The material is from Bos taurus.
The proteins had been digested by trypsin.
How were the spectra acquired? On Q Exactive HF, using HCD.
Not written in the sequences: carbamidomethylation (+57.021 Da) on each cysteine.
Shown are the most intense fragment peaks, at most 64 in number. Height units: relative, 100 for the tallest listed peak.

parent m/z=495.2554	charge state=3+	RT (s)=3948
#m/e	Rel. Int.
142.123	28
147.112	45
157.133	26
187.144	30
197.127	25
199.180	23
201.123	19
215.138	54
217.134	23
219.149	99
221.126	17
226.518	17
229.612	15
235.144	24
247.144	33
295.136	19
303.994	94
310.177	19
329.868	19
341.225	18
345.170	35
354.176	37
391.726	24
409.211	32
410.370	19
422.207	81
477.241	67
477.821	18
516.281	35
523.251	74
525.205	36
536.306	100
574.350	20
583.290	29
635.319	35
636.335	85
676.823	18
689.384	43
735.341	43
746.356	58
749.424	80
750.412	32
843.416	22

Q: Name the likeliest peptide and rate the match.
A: NTGHDPIILNFDK
Assignment confidence: 99%
Also possible: -

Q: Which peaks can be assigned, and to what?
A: 147.11 = y(1); 409.21 = y(3); 523.25 = y(4); 525.21 = b(5); 636.34 = y(5); 735.34 = b(7); 749.42 = y(6)

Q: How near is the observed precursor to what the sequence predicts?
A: Error -1.6 ppm vs. calculated m/z 495.2562.

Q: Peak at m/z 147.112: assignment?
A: m/z: 147.112 | Ion: y(1) | Description: the last residue (K), charge 1+

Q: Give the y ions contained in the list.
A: y1, y3, y4, y5 and y6.